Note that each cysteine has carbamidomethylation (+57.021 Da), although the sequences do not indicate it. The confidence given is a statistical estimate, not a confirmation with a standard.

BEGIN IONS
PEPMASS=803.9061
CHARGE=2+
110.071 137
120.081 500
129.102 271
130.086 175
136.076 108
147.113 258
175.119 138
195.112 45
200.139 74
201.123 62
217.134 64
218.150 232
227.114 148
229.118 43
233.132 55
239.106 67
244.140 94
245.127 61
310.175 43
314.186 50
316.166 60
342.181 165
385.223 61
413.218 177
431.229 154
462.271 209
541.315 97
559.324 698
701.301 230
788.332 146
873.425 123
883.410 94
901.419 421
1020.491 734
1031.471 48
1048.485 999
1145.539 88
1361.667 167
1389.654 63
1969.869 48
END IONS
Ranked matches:
  SRPMNDSLFPPFAK (confidence 0.99)
PTMs: none; Elemental formula: C73H111N19O20S; Theoretical neutral mass: 1605.7973 Da; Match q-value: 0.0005; Precursor neutral mass: 1605.798 Da
Annotated peaks: 120.081: imm F, 129.102: y1-H2O+, 130.086: y1-NH3+, 147.113: y1+, 195.112: internal PP, 200.139: y2-H2O+, 201.123: y2-NH3+, 217.134: internal FP-CO, 218.150: y2+, 227.114: b2-NH3+, 244.140: b2+, 245.127: internal FP, 316.166: internal PFA, 342.181: internal FPP, 413.218: internal PPFA, 462.271: y4+, 559.324: y5+, 701.301: b6+, 788.332: b7+, 873.425: a8+, 883.410: b8-H2O+, 901.419: b8+, 1020.491: a9+, 1048.485: b9+, 1145.539: b10+, 1361.667: a12+, 1389.654: b12+

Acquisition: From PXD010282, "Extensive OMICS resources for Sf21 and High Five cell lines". Species listed for the study: Spodoptera frugiperda and Trichoplusia ni. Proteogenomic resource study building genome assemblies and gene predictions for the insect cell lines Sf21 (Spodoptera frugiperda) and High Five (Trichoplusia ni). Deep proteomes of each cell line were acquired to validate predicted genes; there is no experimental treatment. Experimental condition: strain: Sf21; material: cells; extract: tryptic peptides, high pH reversed-phase prefractionated; method: MaxQuant Andromeda peak list, HCD FTMS. The protease here was trypsin. Multiply charged fragments may be listed at their singly charged m/z, since the data were charge-deconvoluted.